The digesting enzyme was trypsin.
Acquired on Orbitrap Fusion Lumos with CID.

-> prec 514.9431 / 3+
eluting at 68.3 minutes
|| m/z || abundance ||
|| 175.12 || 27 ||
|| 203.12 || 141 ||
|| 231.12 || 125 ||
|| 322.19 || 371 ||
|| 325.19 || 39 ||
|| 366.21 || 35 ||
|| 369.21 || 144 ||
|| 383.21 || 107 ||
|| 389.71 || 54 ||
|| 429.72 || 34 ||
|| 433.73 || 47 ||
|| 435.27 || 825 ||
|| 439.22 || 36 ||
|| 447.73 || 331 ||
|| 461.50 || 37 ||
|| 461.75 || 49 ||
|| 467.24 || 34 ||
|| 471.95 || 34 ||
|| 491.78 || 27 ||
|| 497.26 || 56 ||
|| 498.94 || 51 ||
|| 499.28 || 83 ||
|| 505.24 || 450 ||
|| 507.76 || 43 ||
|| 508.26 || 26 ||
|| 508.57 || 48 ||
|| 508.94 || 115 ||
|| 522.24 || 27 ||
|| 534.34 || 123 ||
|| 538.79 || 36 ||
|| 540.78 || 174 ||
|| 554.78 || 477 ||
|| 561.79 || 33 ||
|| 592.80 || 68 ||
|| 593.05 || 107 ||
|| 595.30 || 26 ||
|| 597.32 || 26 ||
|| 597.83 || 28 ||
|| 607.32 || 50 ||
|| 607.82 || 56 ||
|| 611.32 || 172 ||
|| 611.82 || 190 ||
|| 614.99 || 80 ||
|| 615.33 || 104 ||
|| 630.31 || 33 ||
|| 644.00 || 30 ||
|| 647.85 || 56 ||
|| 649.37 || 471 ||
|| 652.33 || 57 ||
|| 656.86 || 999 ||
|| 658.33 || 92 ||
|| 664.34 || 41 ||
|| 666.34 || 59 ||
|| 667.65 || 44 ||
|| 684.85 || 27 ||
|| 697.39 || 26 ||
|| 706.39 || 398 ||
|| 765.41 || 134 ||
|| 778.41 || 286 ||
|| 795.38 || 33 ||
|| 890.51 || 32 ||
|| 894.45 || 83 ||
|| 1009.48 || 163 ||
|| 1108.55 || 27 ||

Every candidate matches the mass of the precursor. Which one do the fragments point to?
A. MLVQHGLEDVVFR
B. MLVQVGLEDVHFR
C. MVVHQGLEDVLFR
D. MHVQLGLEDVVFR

C fits best. Match counts for b and y ions: 7 for A, 5 for B, 26 for C and 7 for D.

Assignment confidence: confident
Fragment assignments:
175.12 y1
203.12 a2
231.12 b2
322.19 y2
325.19 y5 2+
383.21 b7 2+
389.71 y6 2+
435.27 y3
439.22 b8-NH3 2+
447.73 b8 2+
467.24 b4
505.24 b9 2+
508.94 precursor-H2O 3+
534.34 y4
538.79 y9 2+
554.78 b10 2+
595.30 b5
607.32 y10 2+
607.82 y10 2+ isotope
611.32 b11 2+
611.82 b11 2+ isotope
647.85 y11-H2O 2+
649.37 y5
652.33 b6
656.86 y11 2+
684.85 b12 2+
697.39 y12-H2O 2+
706.39 y12 2+
765.41 b7
778.41 y6
894.45 b8
1009.48 b9
1108.55 b10